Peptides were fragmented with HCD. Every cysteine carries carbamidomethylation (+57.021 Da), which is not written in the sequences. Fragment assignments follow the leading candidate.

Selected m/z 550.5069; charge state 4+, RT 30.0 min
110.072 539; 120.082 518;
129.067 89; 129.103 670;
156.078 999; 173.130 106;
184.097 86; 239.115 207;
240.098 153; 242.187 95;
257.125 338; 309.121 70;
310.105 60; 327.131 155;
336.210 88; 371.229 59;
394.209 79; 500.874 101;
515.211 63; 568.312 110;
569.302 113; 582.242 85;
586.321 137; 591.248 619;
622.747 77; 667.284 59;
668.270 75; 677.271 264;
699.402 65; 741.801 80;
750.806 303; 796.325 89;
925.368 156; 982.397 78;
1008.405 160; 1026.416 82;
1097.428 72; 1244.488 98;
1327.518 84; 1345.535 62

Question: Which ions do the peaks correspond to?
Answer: 156.08 (y1) | 257.13 (y2) | 129.07 (y2++) | 515.21 (y4) | 591.25 (y9++) | 677.27 (y11++) | 750.81 (y12++) | 500.87 (y12+++) | 242.19 (b2) | 371.23 (b3) | 586.32 (b5) | 699.40 (b6) | 239.12 (y2-H2O) | 1026.42 (y8-H2O) | 582.24 (y9-H2O++) | 668.27 (y11-H2O++) | 741.80 (y12-H2O++) | 568.31 (b5-H2O) | 110.07 (immonium H) | 120.08 (immonium F)

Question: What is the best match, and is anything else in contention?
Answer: LKEQSIFGDHRDEEEETH (confident)

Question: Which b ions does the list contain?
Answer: b2, b3, b5 and b6.

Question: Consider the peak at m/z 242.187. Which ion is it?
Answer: m/z 242.187 is assigned as b2, that is, the first 2 residues (LK), charge 1+.

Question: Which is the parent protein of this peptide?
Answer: Drebrin (DBN1, Q16643), residues 251 to 268.